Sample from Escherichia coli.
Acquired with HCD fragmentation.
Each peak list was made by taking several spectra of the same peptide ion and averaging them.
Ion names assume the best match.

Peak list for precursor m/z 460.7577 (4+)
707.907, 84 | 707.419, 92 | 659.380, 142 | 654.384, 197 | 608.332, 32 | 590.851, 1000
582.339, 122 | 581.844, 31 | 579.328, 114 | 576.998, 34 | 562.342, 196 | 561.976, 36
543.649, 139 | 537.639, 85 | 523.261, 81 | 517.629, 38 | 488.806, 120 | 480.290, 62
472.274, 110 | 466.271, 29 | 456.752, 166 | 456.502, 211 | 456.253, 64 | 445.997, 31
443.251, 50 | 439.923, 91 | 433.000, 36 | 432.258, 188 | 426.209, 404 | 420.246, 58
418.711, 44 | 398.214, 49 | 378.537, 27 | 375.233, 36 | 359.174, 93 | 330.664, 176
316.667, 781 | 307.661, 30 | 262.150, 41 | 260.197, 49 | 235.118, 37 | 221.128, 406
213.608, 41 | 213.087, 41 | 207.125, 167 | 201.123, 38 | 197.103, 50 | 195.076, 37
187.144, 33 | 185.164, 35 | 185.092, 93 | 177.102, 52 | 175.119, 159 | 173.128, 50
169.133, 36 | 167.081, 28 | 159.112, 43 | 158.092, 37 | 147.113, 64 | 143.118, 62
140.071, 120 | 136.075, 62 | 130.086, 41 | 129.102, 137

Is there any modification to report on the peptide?
Yes, this peptide carries cyclisation to pyroglutamate on Q1.

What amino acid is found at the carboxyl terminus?
Arginine (R).

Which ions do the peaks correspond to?
y1 +R 175.119
y2 +S 262.150
y3 +L 375.233
y4 +G 432.258
y5 +F 579.328
y6 +K 707.419
y8 2+ +LR 488.806
y9 2+ +F 562.342
y10 2+ +G 590.851
y11 2+ +H 659.380
y11 3+ 439.923
y12 2+ +P 707.907
y12 3+ 472.274
y15 3+ +TGR 576.998
y15 4+ 433.000
b2 +Q[-17.0265]T 213.087
b4 +GR 426.209
b4 2+ 213.608
b5 +P 523.261
b6 2+ +H 330.664
b7 2+ +G 359.174
b10 3+ +FLR 378.537
y1-NH3 158.092
y8-NH3 2+ 480.290
y10-H2O 2+ 581.844
y10-NH3 2+ 582.339
b2-H2O 195.076
a2 185.092
a4 398.214
precursor-H2O 4+ 456.253
precursor-NH3 4+ 456.502
internal LS-CO 173.128
internal LS 201.123
internal PH-CO 207.125
internal PH 235.118
precursor-NH3 4+ M+1 456.752

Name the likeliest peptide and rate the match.
Q[-17.0265]TGRPHGFLRKFGLSR 99%